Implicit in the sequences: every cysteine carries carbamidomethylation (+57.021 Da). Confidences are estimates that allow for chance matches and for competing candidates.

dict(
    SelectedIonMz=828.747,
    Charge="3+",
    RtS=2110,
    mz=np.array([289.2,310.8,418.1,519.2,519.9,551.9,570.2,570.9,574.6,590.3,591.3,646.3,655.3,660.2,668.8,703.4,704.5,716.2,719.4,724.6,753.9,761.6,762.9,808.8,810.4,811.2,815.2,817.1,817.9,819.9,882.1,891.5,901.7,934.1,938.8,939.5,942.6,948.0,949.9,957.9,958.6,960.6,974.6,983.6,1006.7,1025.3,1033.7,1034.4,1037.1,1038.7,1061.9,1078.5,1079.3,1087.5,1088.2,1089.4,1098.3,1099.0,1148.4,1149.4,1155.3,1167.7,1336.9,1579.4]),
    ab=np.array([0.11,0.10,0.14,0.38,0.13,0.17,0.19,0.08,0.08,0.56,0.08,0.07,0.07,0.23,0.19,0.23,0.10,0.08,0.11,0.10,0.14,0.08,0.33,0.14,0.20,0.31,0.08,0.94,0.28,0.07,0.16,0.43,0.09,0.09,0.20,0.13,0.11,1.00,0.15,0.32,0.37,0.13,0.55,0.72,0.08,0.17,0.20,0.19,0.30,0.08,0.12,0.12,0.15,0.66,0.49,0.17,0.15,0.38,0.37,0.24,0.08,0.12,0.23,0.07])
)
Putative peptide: YFTGTPTRIEGIGMQEIATENR
Assignment confidence: 0.99
Matched intensity: 58%; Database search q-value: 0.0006; Taxon: Trichococcus patagoniensis
Peak identities:
* 289.2 = y2
* 418.1 = y3
* 519.2 = y4
* 570.2 = b5
* 590.3 = y5
* 591.3 = y5+i
* 668.8 = b12²⁺
* 703.4 = y6
* 704.5 = y6+i
* 724.6 = y13²⁺
* 753.9 = b14-H2O²⁺
* 762.9 = b14²⁺
* 815.2 = y7-NH3
* 891.5 = b16²⁺
* 939.5 = b17-NH3²⁺ or b17-H2O²⁺
* 942.6 = y8-H2O
* 948.0 = b17²⁺
* 957.9 = y17²⁺
* 960.6 = y8
* 974.6 = b18-H2O²⁺
* 983.6 = b18²⁺
* 1034.4 = b19²⁺
* 1037.1 = y19²⁺
* 1078.5 = y20-H2O²⁺
* 1087.5 = y20²⁺
* 1099.0 = b20²⁺
* 1148.4 = y10
* 1149.4 = y10+i
* 1336.9 = b12

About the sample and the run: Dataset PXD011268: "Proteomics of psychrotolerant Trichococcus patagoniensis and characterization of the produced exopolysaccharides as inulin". Biological source: Trichococcus patagoniensis. Sample conditions: strain: DSM 18806T; material: cells; treatment: growth at 30 °C; extract: French press lysate, in-gel tryptic digest; fraction: gel slice a. Cleaved with trypsin. Spectra were acquired by CID fragmentation; the instrument was LTQ Orbitrap. Fragment m/z values are accurate only to about 0.5.